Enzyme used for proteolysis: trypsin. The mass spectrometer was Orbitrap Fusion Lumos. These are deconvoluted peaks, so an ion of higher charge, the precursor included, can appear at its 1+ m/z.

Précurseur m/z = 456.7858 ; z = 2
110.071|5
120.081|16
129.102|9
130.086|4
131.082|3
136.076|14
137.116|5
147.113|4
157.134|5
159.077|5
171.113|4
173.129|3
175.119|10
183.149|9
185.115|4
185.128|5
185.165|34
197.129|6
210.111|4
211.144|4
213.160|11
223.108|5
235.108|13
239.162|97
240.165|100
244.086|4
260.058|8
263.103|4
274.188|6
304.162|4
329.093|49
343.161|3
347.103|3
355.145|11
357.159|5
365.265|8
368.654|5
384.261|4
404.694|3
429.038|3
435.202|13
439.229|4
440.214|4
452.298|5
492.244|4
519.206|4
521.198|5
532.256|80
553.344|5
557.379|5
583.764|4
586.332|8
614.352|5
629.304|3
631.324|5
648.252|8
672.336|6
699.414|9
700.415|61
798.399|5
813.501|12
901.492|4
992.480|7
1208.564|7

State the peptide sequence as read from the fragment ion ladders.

Precursor neutral mass is 911.557 Da (m/z 456.7858, charge state 2+).

y series (read from the C-terminus; start 19.018, water plus a proton):
y ion 365.265: +346.247 = a gap, left open
y ion 452.298: +87.033 = S
y ion 553.344: +101.046 = T
y ion 700.415: +147.071 = F
y ion 813.501: +113.086 = L/I
What is left from the last y ion to MH+: 99.06 = V

Combined: VLFTS<gap 346.247>. These steps give only the mass of each gap. Each L may be isoleucine.

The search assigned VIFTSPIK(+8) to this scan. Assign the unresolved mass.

346.247 Da is PIK(+8), whose residues add up to 346.246.
The peptide's calculated mass is 911.557 Da.

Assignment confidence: 99%
Interpreted peaks: 365.27: y3, 452.30: y4, 553.34: y5, 700.42: y6, 813.50: y7, 213.16: b2, 137.12: y1-H2O, 185.17: a2, 120.08: Imm-F